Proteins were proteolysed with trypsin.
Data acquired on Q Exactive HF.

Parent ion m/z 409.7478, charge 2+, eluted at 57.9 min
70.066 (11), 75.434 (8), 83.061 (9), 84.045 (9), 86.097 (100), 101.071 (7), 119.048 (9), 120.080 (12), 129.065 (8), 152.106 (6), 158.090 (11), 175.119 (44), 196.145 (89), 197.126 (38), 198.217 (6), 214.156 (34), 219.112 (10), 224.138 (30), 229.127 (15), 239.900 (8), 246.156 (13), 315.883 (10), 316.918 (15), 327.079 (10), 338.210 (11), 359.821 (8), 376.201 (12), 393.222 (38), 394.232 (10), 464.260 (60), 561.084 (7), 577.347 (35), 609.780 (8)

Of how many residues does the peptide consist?
A total of 7 residues.

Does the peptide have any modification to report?
No modification to report.

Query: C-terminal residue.
Arginine [R].

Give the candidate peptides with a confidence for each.
QLLAFAR
Est. probability: 99%
Also possible: none in contention

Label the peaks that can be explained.
84.045 is imm Q-NH3 | 86.097 is imm L/I | 101.071 is a1 | 120.080 is imm F | 158.090 is y1-NH3 | 175.119 is y1 | 214.156 is a2 | 219.112 is int(AF) | 224.138 is b2-H2O | 229.127 is y2-NH3 | 246.156 is y2 | 338.210 is b3-NH3 | 376.201 is y3-NH3 | 393.222 is y3 | 464.260 is y4 | 577.347 is y5